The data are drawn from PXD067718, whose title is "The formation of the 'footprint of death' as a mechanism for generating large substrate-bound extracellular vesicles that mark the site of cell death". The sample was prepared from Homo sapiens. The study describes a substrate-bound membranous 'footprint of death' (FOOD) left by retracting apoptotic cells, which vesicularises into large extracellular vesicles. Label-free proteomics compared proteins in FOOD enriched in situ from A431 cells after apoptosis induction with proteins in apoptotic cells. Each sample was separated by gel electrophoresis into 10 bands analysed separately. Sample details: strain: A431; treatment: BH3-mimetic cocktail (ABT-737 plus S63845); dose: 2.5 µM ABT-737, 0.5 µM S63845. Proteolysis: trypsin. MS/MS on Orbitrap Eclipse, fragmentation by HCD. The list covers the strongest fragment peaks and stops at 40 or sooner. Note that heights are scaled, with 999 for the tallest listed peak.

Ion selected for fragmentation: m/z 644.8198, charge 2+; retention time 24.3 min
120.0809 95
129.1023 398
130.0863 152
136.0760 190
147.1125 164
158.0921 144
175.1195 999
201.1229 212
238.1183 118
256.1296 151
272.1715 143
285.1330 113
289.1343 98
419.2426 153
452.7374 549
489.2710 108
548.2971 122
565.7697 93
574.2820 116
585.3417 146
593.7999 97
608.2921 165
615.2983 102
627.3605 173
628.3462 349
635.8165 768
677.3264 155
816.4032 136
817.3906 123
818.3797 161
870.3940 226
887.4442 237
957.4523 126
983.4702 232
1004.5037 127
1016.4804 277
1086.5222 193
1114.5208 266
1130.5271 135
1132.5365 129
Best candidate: [+42.0106]-VNEAREELMR, 85%
Mods: acetylation on the N-terminus; Molecular formula: C52H89N17O19S; Theoretical neutral mass: 1287.6241 Da; Error: +0.7 ppm; Share of listed intensity explained: 60%; Bonds covered: 7 of 9; Observed mass: 1287.625 Da; Order taken from the database: A4-R5
Fragment assignments: y(1)+ = 175.12, precursor-H2O++ = 635.82, y(7)++ = 452.74, y(8)-NH3+ = 1016.48, b(9)+ = 1114.52, y(7)-NH3+ = 887.44, b(8)+ = 983.47, b(7)+ = 870.39, a(9)+ = 1086.52, y(5)+ = 677.33, y(3)+ = 419.24, b(2)+ = 256.13, y(1)-NH3+ = 158.09, y(6)-NH3+ = 816.40, y(9)-NH3+ = 1130.53, b(2)-H2O+ = 238.12, y(9)++ = 574.28, y(2)-NH3+ = 289.13, y(9)-NH3++ = 565.77